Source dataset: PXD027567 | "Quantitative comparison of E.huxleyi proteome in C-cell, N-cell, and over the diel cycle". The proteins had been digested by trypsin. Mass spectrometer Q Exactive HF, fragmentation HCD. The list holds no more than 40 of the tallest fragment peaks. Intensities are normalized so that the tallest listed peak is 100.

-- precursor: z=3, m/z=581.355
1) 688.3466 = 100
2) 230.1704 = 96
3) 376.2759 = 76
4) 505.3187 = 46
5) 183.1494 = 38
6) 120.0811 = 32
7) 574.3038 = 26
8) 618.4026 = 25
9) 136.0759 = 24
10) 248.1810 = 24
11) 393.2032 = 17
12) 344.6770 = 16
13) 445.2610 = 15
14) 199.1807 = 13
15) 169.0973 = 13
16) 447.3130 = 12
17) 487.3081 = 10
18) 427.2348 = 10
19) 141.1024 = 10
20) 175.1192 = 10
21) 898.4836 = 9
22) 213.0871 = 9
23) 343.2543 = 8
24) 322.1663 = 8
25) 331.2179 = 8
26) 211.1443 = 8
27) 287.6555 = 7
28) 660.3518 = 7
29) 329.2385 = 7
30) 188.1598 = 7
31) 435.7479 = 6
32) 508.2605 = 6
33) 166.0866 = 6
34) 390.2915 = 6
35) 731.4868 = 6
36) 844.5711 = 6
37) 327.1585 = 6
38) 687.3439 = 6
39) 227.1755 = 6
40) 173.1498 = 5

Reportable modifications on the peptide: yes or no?
Yes, it has a TMT 6/10/11-plex tag on the N-terminus and a TMT 6/10/11-plex tag on K11.

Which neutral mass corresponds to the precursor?
That works out to 1741.043 Da: (m/z − 1.00728) × 3.

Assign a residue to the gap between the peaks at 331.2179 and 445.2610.
The gap amounts to 114.0431; the matching residue is asparagine (N) at residue mass 114.0429.

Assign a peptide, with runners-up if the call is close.
(tmt)-TNENPILLLEK(tmt) - 99%

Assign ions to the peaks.
183.1494 -> PI-CO internal, 199.1807 -> IL-CO internal, 211.1443 -> PI internal, 227.1755 -> IL internal, 230.1704 -> tag ion, 331.2179 -> b1, 376.2759 -> y1, 445.2610 -> b2, 487.3081 -> y2-H2O, 505.3187 -> y2, 574.3038 -> b3, 618.4026 -> y3, 660.3518 -> a4, 688.3466 -> b4, 731.4868 -> y4, 844.5711 -> y5, 898.4836 -> b6

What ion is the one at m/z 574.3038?
The peak at m/z 574.3038 belongs to b3, i.e. the first 3 residues (TNE), charge 1+.

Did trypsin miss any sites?
Zero.